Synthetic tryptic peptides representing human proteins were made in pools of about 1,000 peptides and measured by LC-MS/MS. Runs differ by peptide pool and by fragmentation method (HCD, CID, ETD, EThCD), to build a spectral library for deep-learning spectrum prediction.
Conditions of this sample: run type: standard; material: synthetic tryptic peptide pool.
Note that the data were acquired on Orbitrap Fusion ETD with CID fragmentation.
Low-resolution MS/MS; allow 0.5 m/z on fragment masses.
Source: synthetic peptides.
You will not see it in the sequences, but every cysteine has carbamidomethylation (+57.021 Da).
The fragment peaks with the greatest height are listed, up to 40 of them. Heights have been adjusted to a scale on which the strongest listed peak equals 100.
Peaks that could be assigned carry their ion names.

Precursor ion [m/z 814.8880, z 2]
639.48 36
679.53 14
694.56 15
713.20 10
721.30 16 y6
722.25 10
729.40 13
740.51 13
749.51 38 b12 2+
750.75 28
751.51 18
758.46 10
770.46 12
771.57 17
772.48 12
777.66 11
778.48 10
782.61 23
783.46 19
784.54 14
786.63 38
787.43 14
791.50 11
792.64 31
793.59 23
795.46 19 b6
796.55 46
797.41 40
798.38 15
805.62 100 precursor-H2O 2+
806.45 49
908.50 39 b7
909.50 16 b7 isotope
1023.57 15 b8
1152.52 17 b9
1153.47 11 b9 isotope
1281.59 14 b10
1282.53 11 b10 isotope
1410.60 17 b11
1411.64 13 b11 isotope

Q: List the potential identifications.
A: {"KYFQDLLDEEESL": 0.99}

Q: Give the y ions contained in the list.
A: y6.

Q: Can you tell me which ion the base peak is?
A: m/z 805.62: precursor-H2O 2+, the whole peptide after loss of water.

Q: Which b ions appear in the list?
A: b6, b7, b8, b9, b10, b11 and b12.